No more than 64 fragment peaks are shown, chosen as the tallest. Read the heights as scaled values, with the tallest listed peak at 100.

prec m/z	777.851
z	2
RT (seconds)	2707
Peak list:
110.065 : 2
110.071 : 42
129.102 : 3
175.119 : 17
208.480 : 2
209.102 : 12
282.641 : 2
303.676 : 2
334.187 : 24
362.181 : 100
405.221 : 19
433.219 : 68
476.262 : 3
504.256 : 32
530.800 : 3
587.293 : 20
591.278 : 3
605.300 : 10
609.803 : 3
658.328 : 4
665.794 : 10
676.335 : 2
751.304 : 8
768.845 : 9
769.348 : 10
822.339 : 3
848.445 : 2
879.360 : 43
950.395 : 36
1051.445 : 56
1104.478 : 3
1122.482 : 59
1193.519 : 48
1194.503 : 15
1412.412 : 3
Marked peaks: y1 +R = 175.119, y5 = 591.278, y6 +C(+57.02) = 751.304, y7 +A = 822.339, y8 +G = 879.360, y9 +A = 950.395, y10 +T = 1051.445, y11 +A = 1122.482, y12 +A = 1193.519, y13^2 +H = 665.794, b3 +(-17.03)-QIH = 362.181, b4 +A = 433.219, b5 +A = 504.256, b6 +T = 605.300, b7 +A = 676.335, y11-H2O = 1104.478, b6-H2O = 587.293, b7-H2O = 658.328, a3 = 334.187, a4 = 405.221, a5 = 476.262, p-H2O^2 = 768.845, internal-HA = 209.102, immonium H = 110.071, p-H2O^2 M+1 = 769.348
Leading candidate: (-17.03)-QIHAATAGAC(+57.02)GETER
Est. probability: 0.99
Next best: none in contention
Share of listed intensity explained: 95%
Cleavages seen: 10 of 14
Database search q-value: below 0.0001
Precursor neutral mass: 1553.687 Da
Stretches of unproven order: Q1-I2, G11-E14

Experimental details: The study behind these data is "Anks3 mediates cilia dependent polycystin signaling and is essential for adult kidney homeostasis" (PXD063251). The biological source of the sample is Mus musculus. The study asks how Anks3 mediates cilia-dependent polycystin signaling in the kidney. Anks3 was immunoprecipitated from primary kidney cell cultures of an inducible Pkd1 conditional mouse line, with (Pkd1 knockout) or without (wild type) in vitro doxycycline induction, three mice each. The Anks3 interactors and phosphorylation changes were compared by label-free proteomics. Sample details: strain: Pkd1 flox/flox; Pax8rtTA; TetOCre; material: primary kidney cell culture; extract: anti-Anks3 immunoprecipitate, 75 kDa gel band. The protease here was trypsin. Spectrometer: Q Exactive Plus.